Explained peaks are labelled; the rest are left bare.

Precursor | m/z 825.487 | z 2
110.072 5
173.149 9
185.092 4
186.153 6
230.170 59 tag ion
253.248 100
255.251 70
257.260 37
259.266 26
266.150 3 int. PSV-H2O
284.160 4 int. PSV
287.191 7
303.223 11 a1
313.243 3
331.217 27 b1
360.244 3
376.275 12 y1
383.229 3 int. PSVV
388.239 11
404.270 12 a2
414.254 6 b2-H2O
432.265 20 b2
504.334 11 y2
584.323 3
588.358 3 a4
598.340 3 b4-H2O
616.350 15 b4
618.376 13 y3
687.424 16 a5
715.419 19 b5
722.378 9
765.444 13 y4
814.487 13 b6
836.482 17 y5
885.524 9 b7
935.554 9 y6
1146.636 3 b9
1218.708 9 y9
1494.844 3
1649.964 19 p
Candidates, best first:
* (+229.16)-TTPSVVAFNQK(+229.16) | 99%
PTMs: a TMT 6/10/11-plex tag on the N-terminus and a TMT 6/10/11-plex tag on K11 | Molecular formula: C69[13C]8H126N16[15N]2O21 | Monoisotopic mass: 1648.9554 Da | Matched intensity: 53% | Bond coverage: 9 of 10 | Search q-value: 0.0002 | Residues the ladder does not order: P3-S4

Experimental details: The analysed material came from Lathyrus oleraceus subsp. oleraceus. Digestion of the proteins employed trypsin. Run on Q Exactive.